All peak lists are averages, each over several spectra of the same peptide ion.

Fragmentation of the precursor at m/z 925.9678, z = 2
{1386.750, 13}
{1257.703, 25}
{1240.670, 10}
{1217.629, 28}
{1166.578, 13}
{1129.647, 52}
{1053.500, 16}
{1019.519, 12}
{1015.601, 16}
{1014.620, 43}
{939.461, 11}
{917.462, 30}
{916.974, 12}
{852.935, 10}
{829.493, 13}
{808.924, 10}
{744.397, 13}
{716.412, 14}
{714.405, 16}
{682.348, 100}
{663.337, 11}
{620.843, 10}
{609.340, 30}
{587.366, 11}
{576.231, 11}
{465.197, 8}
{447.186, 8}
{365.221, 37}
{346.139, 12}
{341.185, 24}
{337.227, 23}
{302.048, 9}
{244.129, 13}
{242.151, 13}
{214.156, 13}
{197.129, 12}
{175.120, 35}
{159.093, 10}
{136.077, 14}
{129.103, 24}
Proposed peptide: FSETEQN(+0.98)GKLEWLIR, probability 99%
Matched intensity: 43% | Cleavages seen: 10 of 14 | Residues whose order the peaks leave open: F1-S2, G8-K9, W12-I14
Fragment annotation: 1129.647 is y9+; 1014.620 is y8+; 175.120 is y1+; 917.462 is p-NH3++; 1257.703 is y10+; 716.412 is y5+; 744.397 is y12++; 829.493 is y6+; 1386.750 is y11+; 916.974 is p-H2O++; 346.139 is b3-H2O+; 587.366 is y4+; 576.231 is b5-H2O+; 1240.670 is y10-NH3+; 620.843 is y10-NH3++; 808.924 is y13++; 159.093 is imm W; 447.186 is b4-H2O+; 465.197 is b4+

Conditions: Sample organism: Escherichia coli. Fragmentation mode: HCD.